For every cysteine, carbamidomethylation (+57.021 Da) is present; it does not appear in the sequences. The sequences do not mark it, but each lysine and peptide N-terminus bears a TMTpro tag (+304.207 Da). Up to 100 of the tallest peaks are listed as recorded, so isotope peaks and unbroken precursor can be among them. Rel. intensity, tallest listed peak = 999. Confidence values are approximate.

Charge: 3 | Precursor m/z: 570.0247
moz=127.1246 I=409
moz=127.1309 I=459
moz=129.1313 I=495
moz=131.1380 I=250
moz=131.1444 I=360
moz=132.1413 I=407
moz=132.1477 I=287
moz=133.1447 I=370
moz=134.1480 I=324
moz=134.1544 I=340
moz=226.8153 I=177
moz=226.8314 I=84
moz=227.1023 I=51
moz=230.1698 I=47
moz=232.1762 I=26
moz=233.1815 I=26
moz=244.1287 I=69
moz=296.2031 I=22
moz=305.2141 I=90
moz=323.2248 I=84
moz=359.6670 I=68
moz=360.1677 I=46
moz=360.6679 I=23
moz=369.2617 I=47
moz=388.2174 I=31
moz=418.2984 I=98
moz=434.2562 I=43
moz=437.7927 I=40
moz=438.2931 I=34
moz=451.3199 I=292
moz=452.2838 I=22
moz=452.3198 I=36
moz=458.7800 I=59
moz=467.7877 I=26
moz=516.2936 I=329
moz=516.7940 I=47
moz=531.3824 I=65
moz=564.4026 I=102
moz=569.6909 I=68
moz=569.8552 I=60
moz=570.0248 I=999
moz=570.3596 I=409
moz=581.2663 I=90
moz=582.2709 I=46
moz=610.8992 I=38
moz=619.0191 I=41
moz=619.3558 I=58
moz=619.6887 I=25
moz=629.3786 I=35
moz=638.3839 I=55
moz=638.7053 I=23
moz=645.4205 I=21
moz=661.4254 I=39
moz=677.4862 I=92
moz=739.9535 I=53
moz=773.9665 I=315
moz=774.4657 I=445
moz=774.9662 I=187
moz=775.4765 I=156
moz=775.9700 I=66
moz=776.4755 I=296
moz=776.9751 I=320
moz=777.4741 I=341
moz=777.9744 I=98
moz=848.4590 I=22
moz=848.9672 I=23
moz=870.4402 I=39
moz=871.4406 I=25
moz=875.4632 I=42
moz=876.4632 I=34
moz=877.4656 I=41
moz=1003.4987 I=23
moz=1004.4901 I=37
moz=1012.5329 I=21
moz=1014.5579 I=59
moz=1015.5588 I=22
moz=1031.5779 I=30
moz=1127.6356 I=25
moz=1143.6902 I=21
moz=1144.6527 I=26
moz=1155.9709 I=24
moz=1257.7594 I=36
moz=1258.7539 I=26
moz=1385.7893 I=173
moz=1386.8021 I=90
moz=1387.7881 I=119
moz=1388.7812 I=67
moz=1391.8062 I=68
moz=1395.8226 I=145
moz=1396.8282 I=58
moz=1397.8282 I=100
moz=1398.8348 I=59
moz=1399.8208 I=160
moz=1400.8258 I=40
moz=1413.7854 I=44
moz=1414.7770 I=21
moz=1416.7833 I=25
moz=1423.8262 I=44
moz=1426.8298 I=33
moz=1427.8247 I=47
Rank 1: LINRDDLIK, moderate / IINRDDLIK, very weak
These differ only by I and L, which have the same mass.
Fragment assignments, assuming the first:
451.3199 → y(1)
564.4026 → y(2)
677.4862 → y(3)
418.2984 → b(1)
531.3824 → b(2)
645.4205 → b(3)
458.7800 → b(5)(2+)
1031.5779 → b(6)
516.2936 → b(6)(2+)
1144.6527 → b(7)
1257.7594 → b(8)
629.3786 → b(8)(2+)
1014.5579 → b(6)-NH3
1127.6356 → b(7)-NH3
570.0248 → parent(3+)
305.2141 → cleaved tag
127.1246 → reporter ion
127.1309 → reporter ion
129.1313 → reporter ion
131.1380 → reporter ion
131.1444 → reporter ion
132.1413 → reporter ion
132.1477 → reporter ion
133.1447 → reporter ion
134.1480 → reporter ion
134.1544 → reporter ion
452.3198 → y(1) M+1
516.7940 → b(6)(2+) M+1
570.3596 → parent(3+) M+1
1015.5588 → b(6)-NH3 M+1
1258.7539 → b(8) M+1

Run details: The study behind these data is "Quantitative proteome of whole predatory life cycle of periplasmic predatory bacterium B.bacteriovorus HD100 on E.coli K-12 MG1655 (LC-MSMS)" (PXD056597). Sample from Bdellovibrio bacteriovorus HD100. Experimental condition: strain: HD100 and K-12 MG1655; material: cell pellet; genotype: wild type; medium: Ca/HEPES buffer. The proteins had been digested by trypsin. Measured on Orbitrap Fusion Lumos.